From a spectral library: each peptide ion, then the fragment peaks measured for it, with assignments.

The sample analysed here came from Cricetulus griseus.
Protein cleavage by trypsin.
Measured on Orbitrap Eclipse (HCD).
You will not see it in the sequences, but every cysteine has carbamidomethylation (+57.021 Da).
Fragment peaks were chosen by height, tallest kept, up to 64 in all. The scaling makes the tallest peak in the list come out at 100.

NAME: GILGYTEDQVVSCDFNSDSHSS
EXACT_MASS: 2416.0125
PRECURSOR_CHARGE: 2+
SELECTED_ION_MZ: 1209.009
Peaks
171.1127   5 <b2>
174.1600   21
225.0971   3 <int SH>
284.1959   4 <b3>
289.1553   4
313.2212   4 <a4>
322.1379   4 <int GYT>
330.1402   7 <y3>
341.2181   8 <b4>
391.1929   8
417.1661   6 <y4>
476.2859   16 <a5>
499.0585   3
504.2815   4 <b5>
532.1976   7 <y5>
573.2479   4
577.3297   4 <a6>
605.3235   4 <b6>
619.2336   12 <y6>
679.2910   4
706.3817   4
716.3663   4 <b7-18>
733.2728   13 <y7>
775.3091   4
793.3275   8
807.3494   4
831.3965   4 <b8-18>
849.4007   6 <b8>
864.3688   4
878.4275   3
880.3355   17 <y8>
906.4205   7
959.4445   7 <b9-18>
974.4709   4
977.4417   4 <b9>
995.3696   14 <y9>
998.4947   4
1030.4877   5
1050.3689   7
1058.5020   5 <b10-18>
1076.5262   11 <b10>
1137.3844   4 <y10-18>
1138.3701   4 <y10-17>
1155.3789   21 <y10>
1157.5986   5 <b11-18>
1175.5992   8 <b11>
1200.0206   4 <parent-18^2>
1224.4260   10 <y11-18>
1225.4034   8 <y11-17>
1236.4640   5
1242.4247   100 <y11>
1323.4722   6 <y12-18>
1324.5055   6
1341.4974   73 <y12>
1440.5643   24 <y13>
1550.5885   4 <y14-18>
1551.6188   11 <y14-17>
1568.6111   8 <y14>
1683.6691   21 <y15>
1794.7020   5 <y16-18>
1812.7039   19 <y16>
1913.7310   25 <y17>
2076.7925   5 <y18>
2133.8354   10 <y19>
//
Posterior probability: 99%

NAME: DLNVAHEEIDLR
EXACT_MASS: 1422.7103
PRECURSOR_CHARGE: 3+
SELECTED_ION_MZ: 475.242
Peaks
156.1018   5
157.1332   11
158.0922   2 <y1-17>
169.1330   3
173.1286   4
175.1184   11 <y1>
180.1010   9
181.1073   3 <int AH-28>
183.1123   9
185.1285   4
186.1232   15 <int NV-28>
187.1080   3
187.1444   5
197.1286   4
201.0986   3
201.1227   100 <a2>
201.1469   3
209.1030   8 <int AH>
214.1182   7 <int NV>
228.1328   2 <int LN>
229.1171   11 <b2>
256.1280   2
260.1977   3
261.1268   7
267.1080   3 <int HE>
276.1662   9
285.1575   3 <int NVA>
288.2022   61 <y2>
343.1574   4 <b3>
375.2073   4
390.7522   3
403.2304   4 <y3>
422.2150   2 <int NVAH>
443.7443   4
456.2316   18 <y7^2>
491.7501   14 <y8^2>
508.2689   2
513.2672   3 <b5>
516.3102   4 <y4>
541.2872   6 <y9^2>
546.2763   5
551.2498   3
577.2682   7
589.7920   5 <y10-17^2>
590.2958   6 <y10-17^2 M+1>
598.3042   16 <y10^2>
603.3634   2
621.3146   5
624.2592   7
627.8877   2
645.3566   8 <y5>
690.3564   13
695.2972   5
702.3760   2
749.4241   5
766.4404   6
774.3979   20 <y6>
794.3763   3
837.3966   4
891.3849   3 <b8-17>
908.4086   9 <b8>
911.4551   12 <y7>
982.4957   13 <y8>
992.4694   3
//
Posterior probability: 99%

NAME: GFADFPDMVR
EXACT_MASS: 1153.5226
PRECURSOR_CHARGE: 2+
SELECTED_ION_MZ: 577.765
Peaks
120.0691   4
120.0803   100 <imm. F>
129.1017   17
130.0859   4
136.0751   15
143.1171   13
147.1124   8
149.0445   5
155.1175   4
157.1333   4
159.0916   5
167.0553   5
171.1125   7
175.1184   15 <y1>
177.1015   98 <a2>
186.0865   7
187.1434   18
191.1170   4
205.0965   46 <b2>
213.1594   4
215.1382   8
221.0838   15
231.1136   5 <int MV>
233.1634   5
235.1064   4
239.0943   9
244.1651   6
249.1239   5
261.1588   4
276.1332   12 <b3>
281.0497   5
285.0094   16
299.0599   14
299.1716   17
307.1428   5
309.1574   10 <y5^2>
320.1226   4
334.1402   7 <int FAD>
352.1661   4
355.0689   42
382.6913   4 <y6^2>
391.1608   9 <b4>
405.2258   18 <y3>
419.9962   4
436.7584   26
510.2307   4
520.2524   6 <y4>
559.3143   5
568.7592   5 <parent-18^2>
600.2756   4 <y5-17>
617.3057   82 <y5>
619.3316   4
668.3730   10
673.3350   7
673.8279   6
730.8551   7
731.3471   5
736.4005   4
764.3735   58 <y6>
780.3918   4
878.5018   5
879.3984   41 <y7>
880.3875   11
950.4341   46 <y8>
//
Posterior probability: 99%